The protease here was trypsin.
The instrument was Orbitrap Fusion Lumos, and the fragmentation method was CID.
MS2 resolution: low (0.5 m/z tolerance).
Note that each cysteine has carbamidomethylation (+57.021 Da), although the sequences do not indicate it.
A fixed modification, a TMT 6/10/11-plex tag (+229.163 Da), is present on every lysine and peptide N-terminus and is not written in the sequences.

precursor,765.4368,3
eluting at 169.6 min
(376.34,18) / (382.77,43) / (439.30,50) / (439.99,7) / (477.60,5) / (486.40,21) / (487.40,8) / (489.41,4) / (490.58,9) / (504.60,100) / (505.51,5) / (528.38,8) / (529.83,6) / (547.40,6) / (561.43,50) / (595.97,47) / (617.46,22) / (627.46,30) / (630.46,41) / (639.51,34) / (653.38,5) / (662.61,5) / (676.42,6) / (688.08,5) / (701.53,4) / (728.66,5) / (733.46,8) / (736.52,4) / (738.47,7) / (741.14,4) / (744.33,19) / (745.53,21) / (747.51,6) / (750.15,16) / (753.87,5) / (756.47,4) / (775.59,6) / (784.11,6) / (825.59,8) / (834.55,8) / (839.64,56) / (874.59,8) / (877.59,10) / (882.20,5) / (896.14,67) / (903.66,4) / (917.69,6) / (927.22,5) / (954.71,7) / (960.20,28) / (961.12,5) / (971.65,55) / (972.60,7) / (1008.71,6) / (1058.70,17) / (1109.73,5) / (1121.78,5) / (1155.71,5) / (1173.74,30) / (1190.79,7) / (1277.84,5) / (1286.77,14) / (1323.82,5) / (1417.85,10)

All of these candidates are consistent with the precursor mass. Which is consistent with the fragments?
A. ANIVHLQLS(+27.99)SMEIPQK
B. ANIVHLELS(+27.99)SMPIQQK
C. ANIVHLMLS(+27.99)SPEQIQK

Candidate C.

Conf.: good, 85%
Fragment matches: y1 (376.34), y3 (617.46), y4 (745.53), y5 (874.59), y6 (971.65), y7 (1058.70), y7++ (529.83), y8 (1173.74), y9 (1286.77), y10 (1417.85), y12++ (834.55), b3 (528.38), b4 (627.46), b5++ (382.77), b6 (877.59), b6++ (439.30), b7 (1008.71), b8 (1121.78), b8++ (561.43), b10 (1323.82), b10++ (662.61), b12++ (775.59), b13++ (839.64), b14++ (896.14), b15++ (960.20), y6-NH3 (954.71), y8-H2O (1155.71), y12-H2O++ (825.59), b5-NH3 (747.51), b10-H2O++ (653.38), a5 (736.52), y2-H2O or y6++ (486.40), y2 or b7++ (504.60), y6 isotope (972.60)